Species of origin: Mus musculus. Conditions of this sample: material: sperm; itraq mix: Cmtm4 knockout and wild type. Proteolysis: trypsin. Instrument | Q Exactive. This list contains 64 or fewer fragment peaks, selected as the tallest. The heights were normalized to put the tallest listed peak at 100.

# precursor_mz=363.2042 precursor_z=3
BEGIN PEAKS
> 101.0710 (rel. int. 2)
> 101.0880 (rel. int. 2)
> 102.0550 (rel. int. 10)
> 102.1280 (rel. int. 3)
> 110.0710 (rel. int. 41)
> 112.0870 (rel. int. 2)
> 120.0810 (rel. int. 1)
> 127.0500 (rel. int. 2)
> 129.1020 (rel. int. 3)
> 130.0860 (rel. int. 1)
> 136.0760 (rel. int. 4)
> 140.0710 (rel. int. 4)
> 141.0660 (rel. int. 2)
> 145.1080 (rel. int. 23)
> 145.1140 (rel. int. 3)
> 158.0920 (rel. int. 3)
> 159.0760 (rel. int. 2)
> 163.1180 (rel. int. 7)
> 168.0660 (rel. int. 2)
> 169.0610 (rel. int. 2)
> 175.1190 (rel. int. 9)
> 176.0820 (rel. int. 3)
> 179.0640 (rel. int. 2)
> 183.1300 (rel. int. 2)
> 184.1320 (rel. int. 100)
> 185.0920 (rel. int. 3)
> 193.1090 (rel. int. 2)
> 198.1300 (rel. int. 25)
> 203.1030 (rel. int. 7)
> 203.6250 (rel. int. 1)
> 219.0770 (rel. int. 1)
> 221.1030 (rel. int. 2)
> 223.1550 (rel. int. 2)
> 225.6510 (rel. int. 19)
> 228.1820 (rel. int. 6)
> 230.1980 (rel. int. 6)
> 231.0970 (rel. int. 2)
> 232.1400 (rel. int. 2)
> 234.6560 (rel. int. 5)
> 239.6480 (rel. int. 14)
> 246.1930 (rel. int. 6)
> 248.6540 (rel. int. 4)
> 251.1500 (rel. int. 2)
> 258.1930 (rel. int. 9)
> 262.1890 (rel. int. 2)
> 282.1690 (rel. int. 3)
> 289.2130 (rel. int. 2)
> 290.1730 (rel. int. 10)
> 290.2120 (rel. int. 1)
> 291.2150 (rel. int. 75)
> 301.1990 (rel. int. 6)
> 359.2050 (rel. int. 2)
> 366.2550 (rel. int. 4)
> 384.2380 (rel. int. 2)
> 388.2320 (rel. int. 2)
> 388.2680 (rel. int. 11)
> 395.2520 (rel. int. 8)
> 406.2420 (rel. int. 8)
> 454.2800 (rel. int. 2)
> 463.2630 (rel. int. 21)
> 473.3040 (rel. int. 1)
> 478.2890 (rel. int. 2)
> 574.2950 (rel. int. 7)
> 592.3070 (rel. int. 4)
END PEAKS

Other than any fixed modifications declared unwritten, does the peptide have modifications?
Yes. To report: an iTRAQ 4-plex tag on the N-terminus and an iTRAQ 4-plex tag on K7.

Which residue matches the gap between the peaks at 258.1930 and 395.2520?
The residue matching the gap of 137.0590 is histidine (H), residue mass 137.0589.

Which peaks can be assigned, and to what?
y1+ = 291.2150, y2+ = 406.2420, y2++ = 203.6250, y3+ = 463.2630, y4+ = 592.3070, b1+ = 258.1930, b2+ = 395.2520, b2++ = 198.1300, b3++ = 248.6540, y2-H2O+ = 388.2320, y4-H2O+ = 574.2950, b3-H2O+ = 478.2890, b3-H2O++ = 239.6480, a1+ = 230.1980, int TE-CO = 203.1030, int TE = 231.0970, imm E = 102.0550, imm H = 110.0710, intact tag = 145.1080

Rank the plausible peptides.
* [iTRAQ4plex]-LHTEGDK[iTRAQ4plex] (firm)